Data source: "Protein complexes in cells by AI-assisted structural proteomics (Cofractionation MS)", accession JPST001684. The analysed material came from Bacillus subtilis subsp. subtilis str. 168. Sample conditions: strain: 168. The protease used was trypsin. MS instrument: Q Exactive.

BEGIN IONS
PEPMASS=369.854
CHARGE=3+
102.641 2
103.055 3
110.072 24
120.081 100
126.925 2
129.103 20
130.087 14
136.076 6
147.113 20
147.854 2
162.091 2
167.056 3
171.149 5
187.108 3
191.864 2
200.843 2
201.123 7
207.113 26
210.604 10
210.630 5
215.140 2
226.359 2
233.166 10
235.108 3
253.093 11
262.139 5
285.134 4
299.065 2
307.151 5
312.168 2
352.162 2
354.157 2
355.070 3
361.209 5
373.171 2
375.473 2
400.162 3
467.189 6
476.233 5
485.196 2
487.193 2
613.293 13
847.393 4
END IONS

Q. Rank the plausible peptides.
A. {"LFSFHDVDK": "99%"}

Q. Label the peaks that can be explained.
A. 110.07 imm(H), 120.08 imm(F), 129.10 y1-18, 130.09 y1-17, 147.11 y1, 207.11 internal-FS-28, 233.17 a2, 235.11 internal-FS, 253.09 internal-HD, 262.14 y2, 285.13 internal-FH, 307.15 y5^2+, 352.16 internal-HDV, 361.21 y3, 400.16 internal-FHD, 467.19 internal-HDVD, 476.23 y4, 487.19 internal-SFHD, 613.29 y5, 847.39 y7

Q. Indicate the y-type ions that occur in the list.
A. y1, y2, y3, y4, y5 and y7.

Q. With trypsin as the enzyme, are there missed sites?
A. None present.

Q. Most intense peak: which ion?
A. Peak at m/z 120.081, assigned imm(F): the immonium ion of phenylalanine.

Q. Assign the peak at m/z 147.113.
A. m/z 147.113: y1, the last residue (K), charge 1+.